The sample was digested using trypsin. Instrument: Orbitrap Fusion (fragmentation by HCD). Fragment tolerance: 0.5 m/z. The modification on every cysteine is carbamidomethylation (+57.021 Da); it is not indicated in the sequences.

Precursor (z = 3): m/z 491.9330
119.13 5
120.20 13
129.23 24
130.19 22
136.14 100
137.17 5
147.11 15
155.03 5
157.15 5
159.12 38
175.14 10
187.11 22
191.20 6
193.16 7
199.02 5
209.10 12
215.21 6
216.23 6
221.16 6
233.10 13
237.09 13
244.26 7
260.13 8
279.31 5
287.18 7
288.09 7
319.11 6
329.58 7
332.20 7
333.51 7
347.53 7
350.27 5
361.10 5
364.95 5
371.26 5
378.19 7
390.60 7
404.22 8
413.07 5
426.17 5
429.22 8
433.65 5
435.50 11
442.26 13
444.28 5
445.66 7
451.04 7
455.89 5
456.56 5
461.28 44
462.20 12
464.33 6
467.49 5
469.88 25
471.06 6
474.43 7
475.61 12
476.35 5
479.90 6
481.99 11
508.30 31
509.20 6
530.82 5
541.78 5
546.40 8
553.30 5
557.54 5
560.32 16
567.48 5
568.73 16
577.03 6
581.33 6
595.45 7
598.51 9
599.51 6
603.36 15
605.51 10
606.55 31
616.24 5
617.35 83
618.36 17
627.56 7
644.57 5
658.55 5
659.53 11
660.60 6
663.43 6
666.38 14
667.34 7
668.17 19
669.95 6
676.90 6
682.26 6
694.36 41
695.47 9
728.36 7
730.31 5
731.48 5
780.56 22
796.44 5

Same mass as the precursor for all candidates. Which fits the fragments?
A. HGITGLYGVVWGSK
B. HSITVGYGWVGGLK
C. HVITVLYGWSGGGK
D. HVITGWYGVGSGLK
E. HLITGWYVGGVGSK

The answer is D. The matched b and y ions number 3 for A, 8 for B, 10 for C, 19 for D and 5 for E.

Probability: 99%
Fragment ions: [(147.11, "y1"), (260.13, "y2"), (404.22, "y4"), (461.28, "y5"), (560.32, "y6"), (617.35, "y7"), (780.56, "y8"), (237.09, "b2"), (350.27, "b3"), (508.30, "b5"), (694.36, "b6"), (332.20, "b3-H2O"), (209.10, "a2"), (666.38, "a6"), (136.14, "imm Y"), (159.12, "imm W"), (462.20, "y5 13C"), (509.20, "b5 13C"), (618.36, "y7 13C"), (695.47, "b6 13C")]